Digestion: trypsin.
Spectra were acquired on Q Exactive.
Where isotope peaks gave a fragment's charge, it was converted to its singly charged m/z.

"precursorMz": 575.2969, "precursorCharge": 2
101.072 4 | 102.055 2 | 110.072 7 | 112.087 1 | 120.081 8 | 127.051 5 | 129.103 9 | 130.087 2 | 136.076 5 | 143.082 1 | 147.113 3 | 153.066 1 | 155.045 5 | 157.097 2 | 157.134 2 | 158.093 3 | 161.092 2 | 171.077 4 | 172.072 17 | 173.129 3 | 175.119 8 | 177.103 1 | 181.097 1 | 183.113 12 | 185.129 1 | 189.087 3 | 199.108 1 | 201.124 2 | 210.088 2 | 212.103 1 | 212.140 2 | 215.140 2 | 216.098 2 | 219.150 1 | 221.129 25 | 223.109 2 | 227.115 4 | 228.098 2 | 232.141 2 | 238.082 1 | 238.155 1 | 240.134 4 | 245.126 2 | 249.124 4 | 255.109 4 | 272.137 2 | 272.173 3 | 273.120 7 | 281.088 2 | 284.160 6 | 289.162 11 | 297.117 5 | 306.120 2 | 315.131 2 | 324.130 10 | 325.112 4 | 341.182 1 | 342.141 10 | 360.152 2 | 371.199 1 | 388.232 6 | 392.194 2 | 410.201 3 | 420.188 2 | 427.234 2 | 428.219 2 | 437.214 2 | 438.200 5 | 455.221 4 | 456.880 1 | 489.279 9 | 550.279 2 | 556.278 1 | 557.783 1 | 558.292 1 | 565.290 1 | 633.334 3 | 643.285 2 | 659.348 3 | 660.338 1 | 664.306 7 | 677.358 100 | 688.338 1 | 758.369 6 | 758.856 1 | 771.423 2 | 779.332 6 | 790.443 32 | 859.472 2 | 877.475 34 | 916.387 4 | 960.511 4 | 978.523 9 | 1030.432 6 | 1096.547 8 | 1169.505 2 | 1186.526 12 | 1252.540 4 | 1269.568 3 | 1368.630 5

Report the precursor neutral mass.
1148.579 Da [(m/z − 1.00728) × 2].

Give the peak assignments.
175.119 = y1, 232.141 = y2, 289.162 = y3, 388.232 = y4, 489.279 = y5, 677.358 = y7, 790.443 = y8, 877.475 = y9, 978.523 = y10, 172.072 = b2, 273.120 = b3, 360.152 = b4, 158.093 = y1-17, 272.137 = y3-17, 659.348 = y7-18, 660.338 = y7-17, 859.472 = y9-18, 960.511 = y10-18, 155.045 = b2-17, 255.109 = b3-18, 342.141 = b4-18, 455.221 = b5-18, 556.278 = b6-18, 245.126 = a3, 129.103 = internal VG-28, 157.097 = internal VG, 161.092 = internal TS-28, 171.077 = internal TS-18, 173.129 = internal SI-28, 183.113 = internal SI-18, 189.087 = internal TS, 201.124 = internal SI, 215.140 = internal IT, 216.098 = internal NT, 112.087 = imm. R-17

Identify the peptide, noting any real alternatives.
GNTSITSTVGGR
Match confidence: firm, 99%

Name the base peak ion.
The ion observed at m/z 677.358 is y7. It represents the last 7 residues (TSTVGGR), charge 1+.